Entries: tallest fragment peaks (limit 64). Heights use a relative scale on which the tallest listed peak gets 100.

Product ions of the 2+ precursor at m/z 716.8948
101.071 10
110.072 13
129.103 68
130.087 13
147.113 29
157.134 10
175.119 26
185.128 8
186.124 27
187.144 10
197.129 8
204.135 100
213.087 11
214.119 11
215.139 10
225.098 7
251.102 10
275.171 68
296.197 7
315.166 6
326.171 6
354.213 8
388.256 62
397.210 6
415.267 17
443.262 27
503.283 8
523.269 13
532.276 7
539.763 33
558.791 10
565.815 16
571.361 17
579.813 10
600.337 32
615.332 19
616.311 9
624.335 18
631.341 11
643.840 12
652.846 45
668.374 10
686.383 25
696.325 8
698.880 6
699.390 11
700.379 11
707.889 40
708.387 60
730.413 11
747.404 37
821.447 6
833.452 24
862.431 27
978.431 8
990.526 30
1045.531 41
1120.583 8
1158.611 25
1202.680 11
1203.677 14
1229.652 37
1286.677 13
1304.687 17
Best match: KGSGIKDFPDLAGK (confidence 99%)
Molecular formula: C64H105N17O20
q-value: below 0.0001
Order not shown by the fragments: S3-I5
Fragment matches: y1 (147.113); y2 (204.135); y3 (275.171); y4 (388.256); y5 (503.283); y6 (600.337); y7 (747.404); y8 (862.431); y9 (990.526); y12^2+ (624.335); y13 (1304.687); y13^2+ (652.846); b2 (186.124); b5 (443.262); b6 (571.361); b7 (686.383); b8 (833.452); b10 (1045.531); b10^2+ (523.269); b11 (1158.611); b11^2+ (579.813); b12 (1229.652); b12^2+ (615.332); b13 (1286.677); b13^2+ (643.840); y1-H2O (129.103); y1-NH3 (130.087); b7-H2O (668.374); a5 (415.267); p-H2O^2+ (707.889); p-NH3^2+ (708.387); int LA-CO (157.134); int LA (185.128); int PD (213.087); int GSGI (315.166); int PDL (326.171); int PDLA (397.210)

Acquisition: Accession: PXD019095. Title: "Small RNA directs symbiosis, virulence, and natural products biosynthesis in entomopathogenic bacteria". The sample comes from Photorhabdus laumondii. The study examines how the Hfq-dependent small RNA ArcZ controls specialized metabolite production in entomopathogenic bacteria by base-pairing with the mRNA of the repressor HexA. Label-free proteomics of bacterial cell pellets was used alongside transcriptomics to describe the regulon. Cell pellets lysed in deoxycholate buffer, reduced with TCEP, alkylated with chloroacetamide, trypsin digested, desalted on C18 spin columns; nanoLC C18 30 min gradient on Q Exactive Plus, label-free quantification. Proteolysis was carried out with trypsin.